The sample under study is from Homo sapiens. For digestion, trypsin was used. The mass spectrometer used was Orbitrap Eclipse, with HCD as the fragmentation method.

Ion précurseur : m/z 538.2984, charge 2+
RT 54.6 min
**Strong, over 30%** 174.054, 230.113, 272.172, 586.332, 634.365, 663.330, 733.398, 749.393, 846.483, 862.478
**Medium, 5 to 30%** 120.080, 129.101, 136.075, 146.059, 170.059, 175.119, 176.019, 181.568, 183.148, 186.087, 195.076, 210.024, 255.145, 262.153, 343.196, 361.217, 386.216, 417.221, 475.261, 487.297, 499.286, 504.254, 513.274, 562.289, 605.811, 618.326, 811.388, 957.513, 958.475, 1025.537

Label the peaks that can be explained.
[(175.12, "y1 +R"), (272.17, "y2 +P"), (386.22, "y3 +N"), (586.33, "y5 +SL"), (733.40, "y6 +F"), (846.48, "y7 +L"), (230.11, "b2 +TQ"), (343.20, "b3 +L"), (255.15, "y2-NH3"), (957.51, "y8-NH3"), (120.08, "imm. F")]

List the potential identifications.
TQLFSLNPR
Estimated confidence: 99%

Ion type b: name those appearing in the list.
b2 and b3.

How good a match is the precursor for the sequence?
A theoretical m/z of 538.2984 puts the error at 0.0 ppm.

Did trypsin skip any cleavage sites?
None.